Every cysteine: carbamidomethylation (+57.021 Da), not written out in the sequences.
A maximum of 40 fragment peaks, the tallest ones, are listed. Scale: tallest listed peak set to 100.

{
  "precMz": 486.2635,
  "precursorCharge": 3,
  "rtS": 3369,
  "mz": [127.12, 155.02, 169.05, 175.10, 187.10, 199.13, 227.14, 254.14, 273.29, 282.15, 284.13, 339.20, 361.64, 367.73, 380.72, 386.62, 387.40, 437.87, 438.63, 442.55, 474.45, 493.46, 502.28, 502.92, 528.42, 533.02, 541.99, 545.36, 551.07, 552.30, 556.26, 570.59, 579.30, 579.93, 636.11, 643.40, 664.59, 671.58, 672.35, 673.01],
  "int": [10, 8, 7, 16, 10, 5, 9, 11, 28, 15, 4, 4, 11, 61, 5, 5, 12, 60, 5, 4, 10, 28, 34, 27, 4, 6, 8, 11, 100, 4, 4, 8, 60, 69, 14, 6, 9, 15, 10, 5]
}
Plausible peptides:
1. EGLGPETLDTLRR, 99%
Chemical formula: C61H105N19O22; Error: +0.4 ppm; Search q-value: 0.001; Residues the ladder does not order: L8-D9, T10-R12
Peak annotations:
169.05,b2-H2O
175.10,y1
187.10,b2
273.29,y4++
282.15,b3-H2O
339.20,b4-H2O
367.73,y9+++
387.40,y6++
437.87,y7++
493.46,y8-H2O++
502.28,y8++
528.42,y4-NH3
545.36,y4
551.07,y9++
579.30,y10++
636.11,y11++
643.40,y5-NH3
664.59,y12++

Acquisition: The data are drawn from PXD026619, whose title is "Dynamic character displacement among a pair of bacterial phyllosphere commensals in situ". The study covers Rhizobium sp. Leaf68 and Sphingomonas sp. Leaf257. Cell pellets lysed in urea with sonication, reduced, alkylated, trypsin digested, C18 desalted; analysed by nanoUPLC on Orbitrap Fusion Tribrid, 3% ACN/0.1% FA resolubilization. The peptides result from digestion with trypsin. The fragmentation method was HCD, and the measurements were made on Orbitrap Fusion. Fragment masses are of low resolution, good to about 0.5 m/z.